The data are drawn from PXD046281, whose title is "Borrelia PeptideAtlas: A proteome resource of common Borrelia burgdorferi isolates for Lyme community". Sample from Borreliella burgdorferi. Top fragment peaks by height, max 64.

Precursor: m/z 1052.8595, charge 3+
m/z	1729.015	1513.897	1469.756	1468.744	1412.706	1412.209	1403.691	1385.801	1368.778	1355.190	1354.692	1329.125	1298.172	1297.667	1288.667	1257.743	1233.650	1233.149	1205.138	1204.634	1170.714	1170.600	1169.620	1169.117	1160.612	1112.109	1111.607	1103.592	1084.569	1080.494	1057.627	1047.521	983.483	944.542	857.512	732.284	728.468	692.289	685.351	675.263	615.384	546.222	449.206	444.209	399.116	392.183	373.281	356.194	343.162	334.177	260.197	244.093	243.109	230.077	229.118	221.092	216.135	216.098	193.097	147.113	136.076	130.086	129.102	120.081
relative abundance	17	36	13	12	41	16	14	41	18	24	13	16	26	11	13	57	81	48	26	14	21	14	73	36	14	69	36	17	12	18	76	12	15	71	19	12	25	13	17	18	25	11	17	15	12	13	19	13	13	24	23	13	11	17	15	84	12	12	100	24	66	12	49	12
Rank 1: GYLDNEGAN[Deamidated]SNYESKKQSILSELNQLLK [70%]; alternatively GYLDNEGANSN[Deamidated]YESKKQSILSELNQLLK [25%]
These differ only in where the modification sits.
Observed mass: 3155.557 Da
Peak labels (top candidate):
| m/z | ion |
|---|---|
| 129.102 | y1-H2O |
| 130.086 | y1-NH3 |
| 136.076 | immonium Y |
| 147.113 | y1 |
| 193.097 | a2 |
| 216.098 | internal QS |
| 216.135 | internal SK |
| 221.092 | b2 |
| 229.118 | internal LD |
| 230.077 | internal DN |
| 243.109 | internal NQ |
| 244.093 | internal NE |
| 260.197 | y2 |
| 334.177 | b3 |
| 343.162 | internal LDN |
| 356.194 | internal LNQ |
| 373.281 | y3 |
| 392.183 | internal YLD |
| 444.209 | internal SELN |
| 449.206 | b4 |
| 546.222 | b5-NH3 |
| 615.384 | y5 |
| 675.263 | b6-NH3 |
| 692.289 | b6 |
| 728.468 | y6 |
| 732.284 | b7-NH3 |
| 857.512 | y7 |
| 944.542 | y8 |
| 1057.627 | y9 |
| 1111.607 | y19²⁺ |
| 1112.109 | y19²⁺ isotope |
| 1160.612 | y20-NH3²⁺ |
| 1169.117 | y20²⁺ |
| 1169.620 | y20²⁺ isotope |
| 1170.714 | y10 |
| 1204.634 | y21²⁺ |
| 1205.138 | y21²⁺ isotope |
| 1233.149 | y22²⁺ |
| 1233.650 | y22²⁺ isotope |
| 1257.743 | y11 |
| 1288.667 | y23-H2O²⁺ |
| 1297.667 | y23²⁺ |
| 1298.172 | y23²⁺ isotope |
| 1354.692 | y24²⁺ |
| 1355.190 | y24²⁺ isotope |
| 1368.778 | y12-NH3 |
| 1385.801 | y12 |
| 1403.691 | y25-NH3²⁺ |
| 1412.209 | y25²⁺ |
| 1412.706 | y25²⁺ isotope |
| 1468.744 | y26²⁺ |
| 1513.897 | y13 |
| 1729.015 | y15 |